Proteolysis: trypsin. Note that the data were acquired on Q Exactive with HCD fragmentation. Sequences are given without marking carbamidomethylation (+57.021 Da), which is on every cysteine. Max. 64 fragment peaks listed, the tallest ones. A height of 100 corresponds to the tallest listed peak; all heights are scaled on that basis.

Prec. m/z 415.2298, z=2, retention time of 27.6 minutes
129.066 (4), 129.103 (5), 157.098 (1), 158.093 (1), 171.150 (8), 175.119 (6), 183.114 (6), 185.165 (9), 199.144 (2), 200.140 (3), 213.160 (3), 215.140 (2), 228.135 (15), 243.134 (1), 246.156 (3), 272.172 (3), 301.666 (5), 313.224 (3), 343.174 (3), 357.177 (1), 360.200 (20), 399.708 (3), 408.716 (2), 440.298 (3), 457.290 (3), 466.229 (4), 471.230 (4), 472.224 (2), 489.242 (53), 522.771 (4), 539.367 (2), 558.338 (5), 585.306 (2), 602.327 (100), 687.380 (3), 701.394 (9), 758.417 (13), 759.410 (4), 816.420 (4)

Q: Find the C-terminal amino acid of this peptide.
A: Arginine [R].

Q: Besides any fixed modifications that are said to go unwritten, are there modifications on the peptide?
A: No modification to report.

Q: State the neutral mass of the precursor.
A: 828.445 Da, from (m/z − 1.00728) × 2.

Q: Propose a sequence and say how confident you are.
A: AGVLENAR
Confidence: 0.99

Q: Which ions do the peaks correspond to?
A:
b2: 129.066
GV-28 internal: 129.103
GV internal: 157.098
y1-17: 158.093
y1: 175.119
VL-28 internal: 185.165
a3: 200.140
VL internal: 213.160
LE-28 internal: 215.140
b3: 228.135
LE internal: 243.134
y2: 246.156
y5^2: 301.666
y3-17: 343.174
LEN internal: 357.177
y3: 360.200
y4-18: 471.230
y4: 489.242
y5-17: 585.306
y5: 602.327
y6: 701.394
y7: 758.417